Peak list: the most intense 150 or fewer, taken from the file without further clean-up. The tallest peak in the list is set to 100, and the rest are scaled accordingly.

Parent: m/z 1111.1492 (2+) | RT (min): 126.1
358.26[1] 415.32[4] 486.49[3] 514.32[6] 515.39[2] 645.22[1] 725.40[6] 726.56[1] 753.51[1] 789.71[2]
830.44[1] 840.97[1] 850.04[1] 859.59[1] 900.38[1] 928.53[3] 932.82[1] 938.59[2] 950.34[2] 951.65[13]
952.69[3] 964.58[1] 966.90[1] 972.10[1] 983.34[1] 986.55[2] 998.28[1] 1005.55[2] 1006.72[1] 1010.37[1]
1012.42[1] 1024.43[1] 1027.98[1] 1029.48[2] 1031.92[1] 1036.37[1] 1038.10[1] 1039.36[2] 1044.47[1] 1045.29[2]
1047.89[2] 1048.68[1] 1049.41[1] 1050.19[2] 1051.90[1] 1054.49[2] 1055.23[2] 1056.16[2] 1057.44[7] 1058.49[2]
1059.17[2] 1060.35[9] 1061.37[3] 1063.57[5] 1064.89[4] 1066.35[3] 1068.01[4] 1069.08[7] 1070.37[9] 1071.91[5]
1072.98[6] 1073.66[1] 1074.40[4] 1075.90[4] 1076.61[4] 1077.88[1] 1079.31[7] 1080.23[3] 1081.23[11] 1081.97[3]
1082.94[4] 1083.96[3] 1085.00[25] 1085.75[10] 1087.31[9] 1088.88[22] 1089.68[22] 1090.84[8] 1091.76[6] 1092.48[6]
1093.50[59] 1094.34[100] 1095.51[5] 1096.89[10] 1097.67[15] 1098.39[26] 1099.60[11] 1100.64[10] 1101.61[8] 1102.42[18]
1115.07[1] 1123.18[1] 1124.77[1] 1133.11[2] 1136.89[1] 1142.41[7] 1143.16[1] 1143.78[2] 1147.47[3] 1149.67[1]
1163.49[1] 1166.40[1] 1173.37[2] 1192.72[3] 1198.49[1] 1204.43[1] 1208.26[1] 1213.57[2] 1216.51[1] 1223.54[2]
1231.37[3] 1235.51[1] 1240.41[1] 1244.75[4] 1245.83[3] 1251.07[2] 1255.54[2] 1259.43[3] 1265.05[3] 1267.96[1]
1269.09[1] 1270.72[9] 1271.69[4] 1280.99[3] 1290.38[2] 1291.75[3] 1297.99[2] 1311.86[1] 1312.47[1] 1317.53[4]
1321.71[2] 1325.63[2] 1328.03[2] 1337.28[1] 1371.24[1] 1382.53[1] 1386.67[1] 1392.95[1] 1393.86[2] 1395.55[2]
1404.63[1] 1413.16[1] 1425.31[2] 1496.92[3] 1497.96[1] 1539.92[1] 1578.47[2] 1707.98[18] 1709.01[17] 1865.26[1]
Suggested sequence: (+229.16)-QGVPAFTVLQPEGPLAVLR
Conf.: highly likely, 90%
Calculated monoisotopic mass: 2220.2833 Da | Backbone bonds with an ion: 6 of 18 | Protein match: Folylpolyglutamate synthase, mitochondrial (FPGS, Q05932) | Precursor neutral mass: 2220.284 Da
Fragment ions:
b2+ 415.32
a3+ 486.49
b3+ 514.32
b3+ isotope 515.39
y7+ 725.40
y7+ isotope 726.56
y9+ 951.65
y9+ isotope 952.69
b8+ 1029.48
p-H2O++ 1102.42
y11+ 1192.72
b10+ 1270.72
b10+ isotope 1271.69
y12+ 1291.75
b12+ 1496.92
b12+ isotope 1497.96
y16+ 1707.98
y16+ isotope 1709.01

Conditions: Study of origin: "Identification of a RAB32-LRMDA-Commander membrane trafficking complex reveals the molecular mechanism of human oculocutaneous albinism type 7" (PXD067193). Sample organism: Homo sapiens. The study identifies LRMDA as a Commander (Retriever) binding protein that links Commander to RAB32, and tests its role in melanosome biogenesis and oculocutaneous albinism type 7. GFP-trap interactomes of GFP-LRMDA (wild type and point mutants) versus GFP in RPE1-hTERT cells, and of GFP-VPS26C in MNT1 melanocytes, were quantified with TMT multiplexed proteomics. Conditions of this sample: material: GFP-trap pulldown from cultured cells; treatment: GFP-trap pull-down; method: TMT 10plex, high-pH fractionated, SPS-MS3, Proteome Discoverer result file. Peptides were generated by digestion with trypsin. Fragmentation type: CID. MS2 resolution: low (0.5 m/z tolerance).